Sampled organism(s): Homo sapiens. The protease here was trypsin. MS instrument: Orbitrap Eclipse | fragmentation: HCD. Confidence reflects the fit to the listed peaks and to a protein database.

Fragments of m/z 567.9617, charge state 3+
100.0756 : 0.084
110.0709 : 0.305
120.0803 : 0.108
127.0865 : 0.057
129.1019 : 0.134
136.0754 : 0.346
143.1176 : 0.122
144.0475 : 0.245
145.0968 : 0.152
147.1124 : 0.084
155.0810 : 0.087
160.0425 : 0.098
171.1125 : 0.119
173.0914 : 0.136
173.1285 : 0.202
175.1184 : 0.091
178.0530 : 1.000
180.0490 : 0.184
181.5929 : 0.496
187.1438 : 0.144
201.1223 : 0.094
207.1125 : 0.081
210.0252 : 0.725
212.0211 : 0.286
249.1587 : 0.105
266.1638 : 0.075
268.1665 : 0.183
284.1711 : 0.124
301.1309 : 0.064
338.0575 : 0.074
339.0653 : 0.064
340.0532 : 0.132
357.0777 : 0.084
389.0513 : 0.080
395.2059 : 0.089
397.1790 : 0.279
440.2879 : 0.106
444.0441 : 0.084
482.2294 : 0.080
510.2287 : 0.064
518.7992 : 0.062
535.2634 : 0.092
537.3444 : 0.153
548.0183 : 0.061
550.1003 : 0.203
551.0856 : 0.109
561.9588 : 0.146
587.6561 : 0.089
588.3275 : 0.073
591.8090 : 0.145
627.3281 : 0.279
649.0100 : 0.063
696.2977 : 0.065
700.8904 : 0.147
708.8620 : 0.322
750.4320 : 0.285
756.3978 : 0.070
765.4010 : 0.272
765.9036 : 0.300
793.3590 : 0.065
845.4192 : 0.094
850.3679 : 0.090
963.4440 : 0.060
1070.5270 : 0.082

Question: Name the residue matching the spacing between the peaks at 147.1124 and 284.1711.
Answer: A gap of 137.0587 fits histidine (H), residue mass 137.0589.

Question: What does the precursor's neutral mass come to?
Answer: Result 1700.863 Da; calc: (m/z − 1.00728) × 3.

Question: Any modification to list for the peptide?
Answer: No reportable modification.

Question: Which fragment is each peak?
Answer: 110.0709 = imm(H), 129.1019 = y1-H2O, 136.0754 = imm(Y), 145.0968 = a2, 147.1124 = y1, 155.0810 = b2-H2O, 173.0914 = b2, 266.1638 = y2-H2O, 268.1665 = b3-H2O, 284.1711 = y2, 395.2059 = int SHAV, 535.2634 = y9^2+, 561.9588 = precursor-H2O^3+, 591.8090 = y10^2+, 627.3281 = y11^2+, 708.8620 = y12^2+, 756.3978 = y13-H2O^2+, 765.4010 = y13^2+, 765.9036 = y13^2+ M+1, 845.4192 = y7

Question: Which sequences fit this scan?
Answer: ATLYALSHAVNNYHK (99%)

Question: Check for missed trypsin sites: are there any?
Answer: None were missed.

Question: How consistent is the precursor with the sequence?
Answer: Theory gives m/z 567.9618; the error is then -0.1 ppm.